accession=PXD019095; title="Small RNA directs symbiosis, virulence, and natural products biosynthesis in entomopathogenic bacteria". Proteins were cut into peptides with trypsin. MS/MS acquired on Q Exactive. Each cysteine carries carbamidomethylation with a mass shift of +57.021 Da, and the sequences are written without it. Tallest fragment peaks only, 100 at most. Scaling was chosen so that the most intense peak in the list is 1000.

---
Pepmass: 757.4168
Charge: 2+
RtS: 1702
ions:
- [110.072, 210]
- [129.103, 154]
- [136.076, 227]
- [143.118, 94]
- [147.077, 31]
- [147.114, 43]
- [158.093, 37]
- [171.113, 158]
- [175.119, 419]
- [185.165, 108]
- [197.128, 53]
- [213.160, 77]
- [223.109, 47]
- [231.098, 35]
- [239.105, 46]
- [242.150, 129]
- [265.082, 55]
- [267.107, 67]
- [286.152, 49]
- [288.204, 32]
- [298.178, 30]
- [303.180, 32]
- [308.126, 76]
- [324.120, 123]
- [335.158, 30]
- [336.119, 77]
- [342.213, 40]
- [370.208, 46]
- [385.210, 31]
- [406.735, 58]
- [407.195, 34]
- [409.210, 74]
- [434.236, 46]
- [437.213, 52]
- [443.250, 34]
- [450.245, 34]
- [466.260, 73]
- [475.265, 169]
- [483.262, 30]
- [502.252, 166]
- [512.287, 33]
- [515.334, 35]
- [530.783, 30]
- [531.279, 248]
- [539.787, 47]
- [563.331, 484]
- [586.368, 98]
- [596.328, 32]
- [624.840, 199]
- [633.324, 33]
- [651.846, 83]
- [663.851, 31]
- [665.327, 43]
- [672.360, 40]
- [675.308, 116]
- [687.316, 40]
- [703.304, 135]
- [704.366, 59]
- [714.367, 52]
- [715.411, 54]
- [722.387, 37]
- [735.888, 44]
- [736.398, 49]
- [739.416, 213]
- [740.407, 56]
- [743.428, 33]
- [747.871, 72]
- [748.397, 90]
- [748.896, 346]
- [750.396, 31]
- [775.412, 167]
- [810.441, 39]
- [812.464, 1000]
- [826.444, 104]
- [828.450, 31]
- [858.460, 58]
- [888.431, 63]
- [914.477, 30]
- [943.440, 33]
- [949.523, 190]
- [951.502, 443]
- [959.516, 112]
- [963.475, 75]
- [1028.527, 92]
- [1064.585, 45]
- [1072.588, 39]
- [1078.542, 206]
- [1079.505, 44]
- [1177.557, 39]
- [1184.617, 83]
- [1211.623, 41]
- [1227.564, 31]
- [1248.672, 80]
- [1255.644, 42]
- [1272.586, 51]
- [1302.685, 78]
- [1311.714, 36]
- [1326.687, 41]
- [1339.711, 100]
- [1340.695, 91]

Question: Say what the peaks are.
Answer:
  175.12 y1+ +R
  303.18 y2+ +Q
  450.25 y3+ +F
  563.33 y4+ +I
  775.41 y6+ +PD
  466.26 y7++ +R
  672.36 y12++
  171.11 b2+ +VA
  242.15 b3+ +A
  370.21 b5+ +AG
  739.42 b8+ +VNR
  951.50 b10+ +PD
  1064.59 b11+ +I
  1339.71 b13+ +FQ
  158.09 y1-NH3+
  286.15 y2-NH3+
  914.48 y7-NH3+
  1028.53 y8-NH3+
  1184.62 y10-NH3+
  1255.64 y11-NH3+
  1326.69 y12-NH3+
  663.85 y12-NH3++
  143.12 a2+
  342.21 a5+
  1311.71 a13+
  748.90 precursor-NH3++
  740.41 b8+ isotope
  1340.70 b13+ isotope

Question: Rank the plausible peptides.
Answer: {"VAAAGVNRPDIFQR": 0.99}